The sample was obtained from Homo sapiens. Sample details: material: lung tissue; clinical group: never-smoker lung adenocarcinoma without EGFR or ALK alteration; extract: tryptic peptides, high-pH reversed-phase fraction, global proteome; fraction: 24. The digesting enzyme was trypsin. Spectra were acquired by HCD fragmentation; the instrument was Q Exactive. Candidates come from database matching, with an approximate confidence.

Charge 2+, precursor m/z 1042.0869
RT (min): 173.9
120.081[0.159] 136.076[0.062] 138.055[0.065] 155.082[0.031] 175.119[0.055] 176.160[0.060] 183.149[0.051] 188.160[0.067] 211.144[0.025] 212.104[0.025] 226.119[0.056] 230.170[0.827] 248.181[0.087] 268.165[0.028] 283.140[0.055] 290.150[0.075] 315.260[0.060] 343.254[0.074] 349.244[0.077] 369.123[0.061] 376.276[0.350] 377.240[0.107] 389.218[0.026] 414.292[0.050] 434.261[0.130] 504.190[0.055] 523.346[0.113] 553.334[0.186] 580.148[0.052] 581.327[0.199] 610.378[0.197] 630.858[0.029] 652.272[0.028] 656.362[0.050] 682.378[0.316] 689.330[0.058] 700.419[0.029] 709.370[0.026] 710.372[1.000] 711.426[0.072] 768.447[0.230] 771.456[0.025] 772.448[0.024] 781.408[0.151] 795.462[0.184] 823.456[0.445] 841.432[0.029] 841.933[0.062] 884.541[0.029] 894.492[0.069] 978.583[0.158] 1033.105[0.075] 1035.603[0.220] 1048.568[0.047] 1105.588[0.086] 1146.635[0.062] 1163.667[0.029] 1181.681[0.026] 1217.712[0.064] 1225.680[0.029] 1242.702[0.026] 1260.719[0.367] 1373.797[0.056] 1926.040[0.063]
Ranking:
- (tmt)-FGFELPQGPLGTSFK(tmt)	confident
Modifications: a TMT 6/10/11-plex tag on the N-terminus and a TMT 6/10/11-plex tag on K15
Elemental formula: C94[13C]8H153N19[15N]2O25
Monoisotopic mass: 2082.1556 Da
Matched intensity: 78%
Organism: Homo sapiens
Neutral mass: 2082.159 Da
Peak assignments: Imm-F = 120.08, int. GP = 155.08, int. LP-CO = 183.15, int. LP = 211.14, int. PQ = 226.12, whole tag = 230.17, int. GPL = 268.17, int. PQG = 283.14, a_1 = 349.24, y_1 = 376.28, b_1 = 377.24, b_2 = 434.26, y_2 = 523.35, a_3 = 553.33, b_3 = 581.33, y_3 = 610.38, y_10²⁺ = 630.86, a_4 = 682.38, b_4 = 710.37, y_4 = 711.43, y_5 = 768.45, a_5 = 795.46, b_5 = 823.46, y_7 = 978.58, y_8 = 1035.60, b_7 = 1048.57, b_8 = 1105.59, y_9-NH3 = 1146.64, y_9 = 1163.67, y_10-H2O = 1242.70, y_10 = 1260.72, y_11 = 1373.80